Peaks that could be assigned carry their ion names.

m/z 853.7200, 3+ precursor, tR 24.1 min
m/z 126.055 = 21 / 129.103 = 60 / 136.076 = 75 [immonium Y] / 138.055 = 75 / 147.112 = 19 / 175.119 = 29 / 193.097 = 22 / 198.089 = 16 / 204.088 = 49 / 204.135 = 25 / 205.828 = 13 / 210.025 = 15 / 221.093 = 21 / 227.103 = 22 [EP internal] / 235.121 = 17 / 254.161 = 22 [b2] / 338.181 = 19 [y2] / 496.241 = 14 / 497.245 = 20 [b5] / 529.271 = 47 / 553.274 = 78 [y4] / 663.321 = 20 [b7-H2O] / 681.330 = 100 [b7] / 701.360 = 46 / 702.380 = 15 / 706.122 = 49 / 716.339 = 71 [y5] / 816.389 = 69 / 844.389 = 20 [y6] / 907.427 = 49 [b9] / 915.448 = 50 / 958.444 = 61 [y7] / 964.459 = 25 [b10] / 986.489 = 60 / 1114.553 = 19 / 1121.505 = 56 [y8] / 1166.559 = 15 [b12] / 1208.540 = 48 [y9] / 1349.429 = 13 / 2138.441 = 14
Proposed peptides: {"RPGGEPSPEGTTGQSYNQYSQRY": 0.99}
Monoisotopic mass: 2558.1422 Da; Explained intensity: 47%; Protein match: Fibronectin (FN1, P02751); Protein positions: 2426-2448; Stretches of unproven order: R1-P2, G3-E5, P6-S7, P8-E9, G13-Q14, S20-Q21, R22-Y23

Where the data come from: Sample source (organism): Homo sapiens. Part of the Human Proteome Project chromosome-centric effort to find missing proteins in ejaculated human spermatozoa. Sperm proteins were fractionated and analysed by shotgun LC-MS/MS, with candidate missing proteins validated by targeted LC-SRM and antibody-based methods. Sample details: material: ejaculated spermatozoa. Peptides were fragmented with HCD.